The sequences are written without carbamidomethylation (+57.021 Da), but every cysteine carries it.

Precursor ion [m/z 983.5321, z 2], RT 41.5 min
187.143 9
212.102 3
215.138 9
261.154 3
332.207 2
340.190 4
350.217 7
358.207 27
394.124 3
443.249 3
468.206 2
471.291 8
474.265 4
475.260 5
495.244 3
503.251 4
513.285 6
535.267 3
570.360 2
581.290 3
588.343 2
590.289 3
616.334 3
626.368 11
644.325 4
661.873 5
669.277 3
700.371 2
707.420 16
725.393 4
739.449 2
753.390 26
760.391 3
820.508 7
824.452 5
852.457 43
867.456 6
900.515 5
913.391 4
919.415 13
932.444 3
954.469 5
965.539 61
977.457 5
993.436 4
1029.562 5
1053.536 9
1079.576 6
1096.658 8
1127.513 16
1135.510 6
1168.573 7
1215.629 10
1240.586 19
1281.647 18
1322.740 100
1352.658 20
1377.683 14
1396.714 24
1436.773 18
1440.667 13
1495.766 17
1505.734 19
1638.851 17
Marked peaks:
a2 187.143
int NP 212.102
b2 215.138
y2 261.154
int IHV 350.217
y3 358.207
b4 443.249
y4 471.291
int PELY 503.251
y5 570.360
int PELYI 616.334
b6 644.325
y11++ 661.873
y6 707.420
int PELYIH 753.390
y7 820.508
y15-H2O++ 867.456
y9 1096.658
y11 1322.740
b12 1396.714
y12 1436.773
b13 1495.766
y14 1638.851
Peptide call: TLLDSNPELYIHVIPNK
Probability: 0.99
Modifications: none | Monoisotopic mass: 1965.0571 Da | Explained intensity: 46% | Bonds covered: 12 of 16 | Protein match: Histidine kinase/HSP90-like ATPase domain-containing protein (PPAR00522_LOCUS4329, A0A7S0YC02) | Residues: 55-71 | Neutral mass: 1965.050 Da

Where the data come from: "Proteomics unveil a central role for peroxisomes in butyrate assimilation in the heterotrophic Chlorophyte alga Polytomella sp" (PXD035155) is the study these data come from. Species of origin: Polytomella sp. SAG 198.80. Sample details: strain: SAG 198.80; material: cells; medium: HAP medium with acetate (1 gC/L); time: exponential growth phase. The peptides result from digestion with trypsin. Instrument: Q Exactive HF.